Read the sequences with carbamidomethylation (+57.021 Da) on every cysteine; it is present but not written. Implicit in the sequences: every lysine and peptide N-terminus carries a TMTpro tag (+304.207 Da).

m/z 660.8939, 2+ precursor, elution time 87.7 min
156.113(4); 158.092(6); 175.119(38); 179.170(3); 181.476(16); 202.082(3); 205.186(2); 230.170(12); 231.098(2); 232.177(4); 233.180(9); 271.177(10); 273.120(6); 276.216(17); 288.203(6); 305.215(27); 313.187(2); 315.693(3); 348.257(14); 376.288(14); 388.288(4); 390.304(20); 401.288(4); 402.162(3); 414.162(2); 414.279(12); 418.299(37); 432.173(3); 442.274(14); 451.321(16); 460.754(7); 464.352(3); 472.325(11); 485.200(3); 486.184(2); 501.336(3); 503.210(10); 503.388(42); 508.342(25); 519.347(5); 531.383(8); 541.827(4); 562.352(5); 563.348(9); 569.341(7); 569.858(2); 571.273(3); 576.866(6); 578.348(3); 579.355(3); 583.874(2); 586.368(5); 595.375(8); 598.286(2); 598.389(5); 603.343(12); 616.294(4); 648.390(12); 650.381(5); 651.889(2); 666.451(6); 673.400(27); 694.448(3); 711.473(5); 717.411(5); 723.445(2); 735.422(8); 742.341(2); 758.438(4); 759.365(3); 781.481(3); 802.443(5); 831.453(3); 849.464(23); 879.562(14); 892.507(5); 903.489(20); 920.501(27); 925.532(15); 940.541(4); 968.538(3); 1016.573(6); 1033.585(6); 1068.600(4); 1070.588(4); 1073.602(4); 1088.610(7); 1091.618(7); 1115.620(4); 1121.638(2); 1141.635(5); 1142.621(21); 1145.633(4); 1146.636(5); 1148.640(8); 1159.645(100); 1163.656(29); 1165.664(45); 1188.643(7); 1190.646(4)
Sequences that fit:
* ITQ[Deamidated]SNAILR (almost certain, 99%)
Modified residues: deamidation on Q3
Elemental formula: C51[13C]7H102N14[15N]2O18
Explained intensity: 34%
Cleavages seen: 8 of 8
Neutral mass: 1319.773 Da
Fragment assignments:
175.119  y1 +R
288.203  y2 +L
401.288  y3 +I
472.325  y4 +A
586.368  y5 +N
673.400  y6 +S
802.443  y7 +Q[Deamidated]
903.489  y8 +T
418.299  b1 +I
519.347  b2 +T
648.390  b3 +Q[Deamidated]
735.422  b4 +S
849.464  b5 +N
920.501  b6 +A
1033.585  b7 +I
158.092  y1-NH3
271.177  y2-NH3
569.341  y5-NH3
501.336  b2-H2O
717.411  b4-H2O
831.453  b5-H2O
390.304  a1
892.507  a6
651.889  precursor-H2O^2
273.120  internal SNA
402.162  internal Q[Deamidated]SNA
432.173  internal TQ[Deamidated]SN
305.215  tag ion

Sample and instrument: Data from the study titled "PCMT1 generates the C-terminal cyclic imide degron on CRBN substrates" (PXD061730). Organisms in this study: Homo sapiens and Mus musculus. Sample conditions: run type: fraction series; material: hippocampus; tmt channels: wild type and Crbn knockout mice (4 each); fraction: 7. Cleavage enzyme: trypsin. The instrument was Orbitrap Eclipse, and the fragmentation method was HCD.